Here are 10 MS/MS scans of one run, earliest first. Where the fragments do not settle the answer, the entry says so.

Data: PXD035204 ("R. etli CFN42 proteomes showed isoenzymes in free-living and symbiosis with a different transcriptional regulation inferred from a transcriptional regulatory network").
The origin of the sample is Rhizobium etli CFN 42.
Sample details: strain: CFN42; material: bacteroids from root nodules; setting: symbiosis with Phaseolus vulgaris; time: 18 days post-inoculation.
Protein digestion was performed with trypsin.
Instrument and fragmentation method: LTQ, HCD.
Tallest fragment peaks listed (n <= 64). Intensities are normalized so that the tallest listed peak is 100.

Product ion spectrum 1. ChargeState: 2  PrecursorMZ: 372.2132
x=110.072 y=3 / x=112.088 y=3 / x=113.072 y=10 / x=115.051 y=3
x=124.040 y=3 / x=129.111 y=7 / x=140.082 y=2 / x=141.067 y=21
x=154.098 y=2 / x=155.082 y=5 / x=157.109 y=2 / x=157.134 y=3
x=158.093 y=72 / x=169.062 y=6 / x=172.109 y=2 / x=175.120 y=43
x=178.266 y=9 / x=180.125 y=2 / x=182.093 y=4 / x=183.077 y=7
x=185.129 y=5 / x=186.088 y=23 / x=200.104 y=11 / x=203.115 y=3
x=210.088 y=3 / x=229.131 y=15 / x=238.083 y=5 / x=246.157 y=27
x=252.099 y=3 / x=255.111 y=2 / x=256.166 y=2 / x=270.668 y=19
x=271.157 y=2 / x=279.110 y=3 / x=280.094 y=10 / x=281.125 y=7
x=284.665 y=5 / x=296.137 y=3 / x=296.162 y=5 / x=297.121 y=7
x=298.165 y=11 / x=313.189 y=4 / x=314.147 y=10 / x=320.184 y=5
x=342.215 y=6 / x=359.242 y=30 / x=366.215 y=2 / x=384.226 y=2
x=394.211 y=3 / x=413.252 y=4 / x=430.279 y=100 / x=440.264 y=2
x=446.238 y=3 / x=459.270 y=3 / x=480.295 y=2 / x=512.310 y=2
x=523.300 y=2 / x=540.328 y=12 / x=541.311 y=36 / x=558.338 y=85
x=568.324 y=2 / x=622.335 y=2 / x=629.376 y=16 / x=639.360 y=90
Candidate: AQNALAR (confidence 75%); or something unlisted (confidence 25%)
Assigned peaks: 175.12 [y1], 246.16 [y2], 359.24 [y3], 430.28 [y4], 200.10 [b2], 314.15 [b3], 157.11 [y1-18], 158.09 [y1-17], 229.13 [y2-17], 342.22 [y3-17], 413.25 [y4-17], 182.09 [b2-18], 183.08 [b2-17], 296.14 [b3-18], 297.12 [b3-17], 172.11 [a2], 157.13 [AL-28 internal], 185.13 [AL internal], 186.09 [NA internal], 256.17 [ALA internal], 112.09 [imm. R-17]

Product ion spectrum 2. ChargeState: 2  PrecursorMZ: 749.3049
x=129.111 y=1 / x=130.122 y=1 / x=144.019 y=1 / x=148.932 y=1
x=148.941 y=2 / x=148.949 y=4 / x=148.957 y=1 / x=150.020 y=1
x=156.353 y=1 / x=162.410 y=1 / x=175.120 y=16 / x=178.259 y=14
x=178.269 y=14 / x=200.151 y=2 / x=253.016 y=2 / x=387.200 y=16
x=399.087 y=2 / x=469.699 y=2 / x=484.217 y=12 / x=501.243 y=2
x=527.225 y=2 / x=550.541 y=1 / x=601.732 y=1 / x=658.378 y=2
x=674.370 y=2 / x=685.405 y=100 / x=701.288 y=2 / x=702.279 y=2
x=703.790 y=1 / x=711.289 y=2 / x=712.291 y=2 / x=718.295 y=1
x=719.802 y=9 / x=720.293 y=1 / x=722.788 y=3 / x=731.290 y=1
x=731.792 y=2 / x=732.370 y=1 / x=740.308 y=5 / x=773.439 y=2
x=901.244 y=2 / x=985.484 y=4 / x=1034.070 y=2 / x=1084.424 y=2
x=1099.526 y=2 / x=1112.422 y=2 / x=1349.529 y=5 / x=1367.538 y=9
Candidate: no peptide assigned

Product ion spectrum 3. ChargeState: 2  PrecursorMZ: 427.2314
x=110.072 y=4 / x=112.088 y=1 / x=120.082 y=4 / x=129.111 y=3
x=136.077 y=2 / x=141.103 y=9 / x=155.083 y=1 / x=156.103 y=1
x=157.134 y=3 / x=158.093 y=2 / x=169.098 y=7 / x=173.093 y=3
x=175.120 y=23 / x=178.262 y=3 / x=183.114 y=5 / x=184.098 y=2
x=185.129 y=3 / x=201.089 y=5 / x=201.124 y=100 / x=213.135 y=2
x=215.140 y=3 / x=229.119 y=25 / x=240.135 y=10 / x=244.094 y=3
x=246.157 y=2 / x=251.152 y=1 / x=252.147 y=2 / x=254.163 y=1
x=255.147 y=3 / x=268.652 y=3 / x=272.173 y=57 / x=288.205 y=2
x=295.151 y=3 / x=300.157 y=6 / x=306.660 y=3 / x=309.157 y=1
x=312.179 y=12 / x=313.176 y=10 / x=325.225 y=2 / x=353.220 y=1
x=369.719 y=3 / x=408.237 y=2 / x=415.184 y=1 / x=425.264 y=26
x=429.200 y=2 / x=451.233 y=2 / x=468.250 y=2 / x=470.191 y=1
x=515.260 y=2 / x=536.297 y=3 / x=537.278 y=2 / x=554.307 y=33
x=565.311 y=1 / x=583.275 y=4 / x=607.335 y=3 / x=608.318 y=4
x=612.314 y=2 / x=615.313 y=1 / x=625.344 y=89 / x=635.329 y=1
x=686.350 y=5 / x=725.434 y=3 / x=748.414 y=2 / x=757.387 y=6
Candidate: DLAELHR (confidence 90%)
Bonds covered: 6 of 6; Protein's organism: Rhizobium etli
Assigned peaks: 175.12 [y1], 312.18 [y2], 425.26 [y3], 554.31 [y4], 625.34 [y5], 313.18 [y5^2], 369.72 [y6^2], 229.12 [b2], 300.16 [b3], 429.20 [b4], 158.09 [y1-17], 295.15 [y2-17], 408.24 [y3-17], 536.30 [y4-18], 537.28 [y4-17], 268.65 [y4-18^2], 607.34 [y5-18], 608.32 [y5-17], 201.12 [a2], 157.13 [LA-28 internal], 173.09 [AE-28 internal], 185.13 [LA internal], 201.09 [AE internal], 251.15 [LH internal], 451.23 [AELH internal], 110.07 [imm. H], 112.09 [imm. R-17]

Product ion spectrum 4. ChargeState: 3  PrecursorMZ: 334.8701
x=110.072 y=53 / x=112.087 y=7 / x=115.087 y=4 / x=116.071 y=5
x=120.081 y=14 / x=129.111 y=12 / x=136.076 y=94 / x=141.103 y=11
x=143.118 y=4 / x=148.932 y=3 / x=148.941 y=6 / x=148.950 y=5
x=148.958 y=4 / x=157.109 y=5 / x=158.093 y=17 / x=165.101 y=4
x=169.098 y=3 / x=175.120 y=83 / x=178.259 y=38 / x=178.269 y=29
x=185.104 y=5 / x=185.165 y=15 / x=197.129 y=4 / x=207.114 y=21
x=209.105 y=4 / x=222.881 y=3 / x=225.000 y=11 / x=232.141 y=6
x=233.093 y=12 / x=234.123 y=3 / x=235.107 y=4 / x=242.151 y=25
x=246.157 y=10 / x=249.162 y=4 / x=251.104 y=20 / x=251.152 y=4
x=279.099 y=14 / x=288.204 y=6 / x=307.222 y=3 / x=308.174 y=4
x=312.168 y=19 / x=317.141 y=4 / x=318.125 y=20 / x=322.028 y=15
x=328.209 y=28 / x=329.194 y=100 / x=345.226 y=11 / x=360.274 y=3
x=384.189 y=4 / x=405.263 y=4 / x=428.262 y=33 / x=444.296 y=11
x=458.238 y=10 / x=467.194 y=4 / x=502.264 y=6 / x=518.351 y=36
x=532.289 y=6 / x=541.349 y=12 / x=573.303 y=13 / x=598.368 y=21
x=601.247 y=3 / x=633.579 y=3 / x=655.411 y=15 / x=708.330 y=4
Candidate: no confident match

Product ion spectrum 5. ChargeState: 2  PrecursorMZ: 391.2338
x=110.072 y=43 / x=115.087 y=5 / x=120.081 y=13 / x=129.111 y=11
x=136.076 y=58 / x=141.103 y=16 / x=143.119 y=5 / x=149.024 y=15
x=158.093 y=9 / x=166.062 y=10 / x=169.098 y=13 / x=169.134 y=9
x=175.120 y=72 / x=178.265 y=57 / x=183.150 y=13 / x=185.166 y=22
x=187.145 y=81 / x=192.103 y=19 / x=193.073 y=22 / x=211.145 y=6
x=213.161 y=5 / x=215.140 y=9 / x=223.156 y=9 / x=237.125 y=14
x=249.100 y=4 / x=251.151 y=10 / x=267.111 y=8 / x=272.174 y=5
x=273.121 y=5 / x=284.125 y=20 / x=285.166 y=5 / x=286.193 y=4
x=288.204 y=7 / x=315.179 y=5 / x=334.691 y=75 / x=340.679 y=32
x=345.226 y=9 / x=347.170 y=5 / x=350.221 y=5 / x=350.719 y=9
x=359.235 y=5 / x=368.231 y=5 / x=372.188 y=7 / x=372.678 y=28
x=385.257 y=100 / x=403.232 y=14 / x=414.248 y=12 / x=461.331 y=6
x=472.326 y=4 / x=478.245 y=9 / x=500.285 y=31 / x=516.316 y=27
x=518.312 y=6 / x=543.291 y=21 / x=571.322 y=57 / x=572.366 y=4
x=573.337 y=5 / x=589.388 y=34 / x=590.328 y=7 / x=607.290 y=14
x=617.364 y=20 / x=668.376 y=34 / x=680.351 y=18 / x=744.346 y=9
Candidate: LPADPLR (confidence 95%)
Bonds covered: 6 of 6; Protein's organism: Rhizobium etli
Assigned peaks: 175.12 [y1], 288.20 [y2], 385.26 [y3], 500.29 [y4], 571.32 [y5], 668.38 [y6], 334.69 [y6^2], 211.15 [b2], 158.09 [y1-17], 368.23 [y3-17], 183.15 [a2], 284.13 [PAD internal]

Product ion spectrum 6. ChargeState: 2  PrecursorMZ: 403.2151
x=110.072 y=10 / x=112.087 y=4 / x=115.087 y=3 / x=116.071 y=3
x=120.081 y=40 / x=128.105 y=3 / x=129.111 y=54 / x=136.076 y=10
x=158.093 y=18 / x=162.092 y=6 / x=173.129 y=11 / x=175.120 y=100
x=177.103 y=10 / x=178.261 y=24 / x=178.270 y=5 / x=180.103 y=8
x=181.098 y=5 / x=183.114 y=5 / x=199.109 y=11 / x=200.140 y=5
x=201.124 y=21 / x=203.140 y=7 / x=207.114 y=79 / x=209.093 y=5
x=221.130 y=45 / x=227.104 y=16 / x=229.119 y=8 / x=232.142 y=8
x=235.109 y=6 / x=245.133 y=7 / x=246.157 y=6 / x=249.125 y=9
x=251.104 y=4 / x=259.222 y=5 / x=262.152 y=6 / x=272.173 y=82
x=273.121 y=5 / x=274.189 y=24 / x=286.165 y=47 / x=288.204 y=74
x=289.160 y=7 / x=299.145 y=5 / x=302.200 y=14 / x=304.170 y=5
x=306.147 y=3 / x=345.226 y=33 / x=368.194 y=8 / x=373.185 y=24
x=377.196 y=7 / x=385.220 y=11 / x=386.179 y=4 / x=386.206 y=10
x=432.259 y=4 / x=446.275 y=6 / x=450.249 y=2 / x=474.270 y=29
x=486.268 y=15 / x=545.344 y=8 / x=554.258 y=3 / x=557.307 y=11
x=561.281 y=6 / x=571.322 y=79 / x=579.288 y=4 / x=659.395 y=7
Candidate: SFPEIGR (confidence 70%); or something unlisted (confidence 30%)
Assigned peaks: 175.12 [y1], 232.14 [y2], 345.23 [y3], 474.27 [y4], 571.32 [y5], 286.17 [y5^2], 235.11 [b2], 158.09 [y1-17], 207.11 [a2], 304.17 [a3], 199.11 [PE-28 internal], 209.09 [PE-18 internal], 227.10 [PE internal], 112.09 [imm. R-17], 120.08 [imm. F]

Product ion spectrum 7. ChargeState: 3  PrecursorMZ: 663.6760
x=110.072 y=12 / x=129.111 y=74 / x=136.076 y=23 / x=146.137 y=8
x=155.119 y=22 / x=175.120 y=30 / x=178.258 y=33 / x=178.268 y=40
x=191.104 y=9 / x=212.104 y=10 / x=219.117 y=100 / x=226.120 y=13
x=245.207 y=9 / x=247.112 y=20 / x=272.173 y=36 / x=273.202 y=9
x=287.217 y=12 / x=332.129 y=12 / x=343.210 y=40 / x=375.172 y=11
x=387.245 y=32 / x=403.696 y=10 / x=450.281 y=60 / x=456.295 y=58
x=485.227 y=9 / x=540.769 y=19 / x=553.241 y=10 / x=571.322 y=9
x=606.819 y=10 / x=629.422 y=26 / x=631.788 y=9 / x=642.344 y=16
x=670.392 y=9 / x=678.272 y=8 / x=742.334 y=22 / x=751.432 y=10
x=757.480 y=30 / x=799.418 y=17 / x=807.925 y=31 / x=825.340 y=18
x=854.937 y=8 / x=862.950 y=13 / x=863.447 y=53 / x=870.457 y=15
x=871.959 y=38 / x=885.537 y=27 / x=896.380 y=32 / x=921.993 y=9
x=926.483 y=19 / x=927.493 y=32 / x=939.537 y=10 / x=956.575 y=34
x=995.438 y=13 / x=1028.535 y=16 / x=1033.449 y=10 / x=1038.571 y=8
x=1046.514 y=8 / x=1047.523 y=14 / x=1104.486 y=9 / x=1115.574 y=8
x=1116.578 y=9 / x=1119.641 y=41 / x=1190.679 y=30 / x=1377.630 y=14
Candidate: none found

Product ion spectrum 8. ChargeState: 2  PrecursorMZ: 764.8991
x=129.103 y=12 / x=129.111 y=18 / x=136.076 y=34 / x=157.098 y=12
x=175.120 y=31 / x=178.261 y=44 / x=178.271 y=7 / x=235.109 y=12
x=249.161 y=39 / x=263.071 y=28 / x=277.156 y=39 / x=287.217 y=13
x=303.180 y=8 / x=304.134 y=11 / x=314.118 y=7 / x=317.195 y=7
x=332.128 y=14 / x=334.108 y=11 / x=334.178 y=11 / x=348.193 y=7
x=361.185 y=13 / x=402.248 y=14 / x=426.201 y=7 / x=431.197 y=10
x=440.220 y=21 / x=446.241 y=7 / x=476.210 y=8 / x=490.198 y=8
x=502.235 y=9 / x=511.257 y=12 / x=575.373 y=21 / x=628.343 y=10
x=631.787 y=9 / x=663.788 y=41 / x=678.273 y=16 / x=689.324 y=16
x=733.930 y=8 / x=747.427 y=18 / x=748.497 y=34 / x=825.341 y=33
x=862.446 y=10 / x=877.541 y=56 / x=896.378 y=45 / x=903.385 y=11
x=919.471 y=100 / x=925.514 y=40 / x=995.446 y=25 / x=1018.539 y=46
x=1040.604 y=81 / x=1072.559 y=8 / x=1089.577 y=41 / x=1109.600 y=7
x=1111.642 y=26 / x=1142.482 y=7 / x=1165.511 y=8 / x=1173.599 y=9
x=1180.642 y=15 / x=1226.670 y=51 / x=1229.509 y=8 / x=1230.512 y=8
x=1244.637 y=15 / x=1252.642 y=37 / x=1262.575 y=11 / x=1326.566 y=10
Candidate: unassigned

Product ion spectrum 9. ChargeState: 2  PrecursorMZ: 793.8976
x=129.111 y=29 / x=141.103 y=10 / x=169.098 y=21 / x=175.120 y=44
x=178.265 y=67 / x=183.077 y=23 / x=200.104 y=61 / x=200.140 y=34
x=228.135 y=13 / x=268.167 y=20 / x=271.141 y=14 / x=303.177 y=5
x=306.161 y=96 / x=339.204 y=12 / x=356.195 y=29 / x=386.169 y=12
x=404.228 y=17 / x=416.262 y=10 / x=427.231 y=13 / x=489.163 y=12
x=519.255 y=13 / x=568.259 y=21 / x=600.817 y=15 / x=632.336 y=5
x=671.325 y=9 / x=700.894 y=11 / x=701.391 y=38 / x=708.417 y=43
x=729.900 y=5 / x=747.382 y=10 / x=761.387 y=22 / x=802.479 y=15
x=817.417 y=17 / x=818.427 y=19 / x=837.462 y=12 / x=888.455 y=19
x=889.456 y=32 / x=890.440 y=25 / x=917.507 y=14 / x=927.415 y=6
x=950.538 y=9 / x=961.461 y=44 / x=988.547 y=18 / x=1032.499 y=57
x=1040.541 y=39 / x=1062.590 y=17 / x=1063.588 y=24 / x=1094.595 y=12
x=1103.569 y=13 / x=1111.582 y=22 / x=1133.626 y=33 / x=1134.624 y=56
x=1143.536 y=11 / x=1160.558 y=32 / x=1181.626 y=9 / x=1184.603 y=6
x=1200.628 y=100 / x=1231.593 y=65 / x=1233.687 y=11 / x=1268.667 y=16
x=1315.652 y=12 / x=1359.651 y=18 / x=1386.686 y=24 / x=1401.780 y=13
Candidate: NLQAQAAEEIDATGR (confidence 99%)
Bonds covered: 10 of 14; Protein's organism: Rhizobium etli
Assigned peaks: 175.12 [y1], 404.23 [y4], 519.26 [y5], 632.34 [y6], 761.39 [y7], 961.46 [y9], 1032.50 [y10], 1160.56 [y11], 1231.59 [y12], 1359.65 [y13], 228.14 [b2], 356.20 [b3], 427.23 [b4], 1143.54 [y11-17], 671.33 [y13-18^2], 200.14 [a2], 271.14 [AQA internal]
Likely also present: YGIAC[+57.0215]SSGSAC[+57.0215]SSGSLEPSHVLR [z=3] - 708.42 [y6], 837.46 [y7], 1094.60 [y10], 1181.63 [y11], 1268.67 [y12]

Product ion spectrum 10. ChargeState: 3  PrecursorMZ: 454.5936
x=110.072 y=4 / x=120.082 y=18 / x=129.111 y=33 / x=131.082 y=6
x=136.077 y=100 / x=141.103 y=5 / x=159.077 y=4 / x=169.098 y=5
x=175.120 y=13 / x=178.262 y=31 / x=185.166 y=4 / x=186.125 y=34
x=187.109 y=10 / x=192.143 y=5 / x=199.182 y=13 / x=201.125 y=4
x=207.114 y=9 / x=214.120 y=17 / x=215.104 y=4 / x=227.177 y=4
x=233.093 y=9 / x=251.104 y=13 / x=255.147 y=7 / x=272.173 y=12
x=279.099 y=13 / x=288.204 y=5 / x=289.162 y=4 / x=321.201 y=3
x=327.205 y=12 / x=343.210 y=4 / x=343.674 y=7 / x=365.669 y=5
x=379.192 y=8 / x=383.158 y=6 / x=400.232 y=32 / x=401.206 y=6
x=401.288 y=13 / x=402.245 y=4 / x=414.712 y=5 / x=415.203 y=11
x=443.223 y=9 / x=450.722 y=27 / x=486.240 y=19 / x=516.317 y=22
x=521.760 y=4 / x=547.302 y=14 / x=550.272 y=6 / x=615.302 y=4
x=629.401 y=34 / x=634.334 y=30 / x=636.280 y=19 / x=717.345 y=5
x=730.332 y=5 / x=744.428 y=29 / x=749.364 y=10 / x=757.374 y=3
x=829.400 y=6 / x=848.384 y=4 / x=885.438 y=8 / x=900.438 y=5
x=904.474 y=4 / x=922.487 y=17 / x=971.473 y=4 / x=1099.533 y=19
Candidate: unknown